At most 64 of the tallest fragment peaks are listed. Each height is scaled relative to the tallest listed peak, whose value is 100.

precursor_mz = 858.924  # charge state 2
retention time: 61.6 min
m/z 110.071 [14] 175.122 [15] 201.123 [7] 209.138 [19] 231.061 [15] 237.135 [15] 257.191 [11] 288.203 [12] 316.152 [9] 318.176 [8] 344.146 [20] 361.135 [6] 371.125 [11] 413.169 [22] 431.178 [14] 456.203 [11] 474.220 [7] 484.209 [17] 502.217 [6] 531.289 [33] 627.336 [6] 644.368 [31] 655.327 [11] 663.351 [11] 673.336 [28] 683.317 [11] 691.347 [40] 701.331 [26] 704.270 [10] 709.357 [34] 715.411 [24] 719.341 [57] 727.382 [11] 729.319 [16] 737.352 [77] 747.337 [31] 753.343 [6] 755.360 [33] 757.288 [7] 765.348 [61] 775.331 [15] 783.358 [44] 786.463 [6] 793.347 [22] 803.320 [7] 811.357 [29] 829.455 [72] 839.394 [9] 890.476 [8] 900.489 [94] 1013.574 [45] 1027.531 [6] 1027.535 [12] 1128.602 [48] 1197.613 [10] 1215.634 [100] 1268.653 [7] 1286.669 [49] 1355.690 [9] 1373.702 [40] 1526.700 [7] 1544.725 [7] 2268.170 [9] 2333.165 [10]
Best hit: DDLSASDLANAINEIR, probability 99%
Calculated monoisotopic mass: 1715.8326 Da | Backbone bonds with an ion: 13 of 15 | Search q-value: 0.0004 | Observed mass: 1715.833 Da
Fragment matches:
m/z 110.071 [14] [unknown] 175.122 [15] [y1] 201.123 [7] [int. LS] 209.138 [19] [unknown] 231.061 [15] [b2] 237.135 [15] [unknown] 257.191 [11] [unknown] 288.203 [12] [y2] 316.152 [9] [a3] 318.176 [8] [unknown] 344.146 [20] [b3] 361.135 [6] [int. SASD] 371.125 [11] [unknown] 413.169 [22] [b4-H2O] 431.178 [14] [b4] 456.203 [11] [unknown] 474.220 [7] [a5] 484.209 [17] [b5-H2O] 502.217 [6] [b5] 531.289 [33] [y4] 627.336 [6] [unknown] 644.368 [31] [y5] 655.327 [11] [unknown] 663.351 [11] [unknown] 673.336 [28] [unknown] 683.317 [11] [unknown] 691.347 [40] [unknown] 701.331 [26] [unknown] 704.270 [10] [b7] 709.357 [34] [unknown] 715.411 [24] [y6] 719.341 [57] [unknown] 727.382 [11] [unknown] 729.319 [16] [unknown] 737.352 [77] [unknown] 747.337 [31] [unknown] 753.343 [6] [unknown] 755.360 [33] [unknown] 757.288 [7] [unknown] 765.348 [61] [unknown] 775.331 [15] [unknown] 783.358 [44] [unknown] 786.463 [6] [unknown] 793.347 [22] [unknown] 803.320 [7] [unknown] 811.357 [29] [unknown] 829.455 [72] [y7] 839.394 [9] [unknown] 890.476 [8] [unknown] 900.489 [94] [y8] 1013.574 [45] [y9] 1027.531 [6] [unknown] 1027.535 [12] [unknown] 1128.602 [48] [y10] 1197.613 [10] [y11-H2O] 1215.634 [100] [y11] 1268.653 [7] [y12-H2O] 1286.669 [49] [y12] 1355.690 [9] [y13-H2O] 1373.702 [40] [y13] 1526.700 [7] [unknown] 1544.725 [7] [unknown] 2268.170 [9] [unknown] 2333.165 [10] [unknown]

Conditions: Proteins were subjected to digestion with trypsin.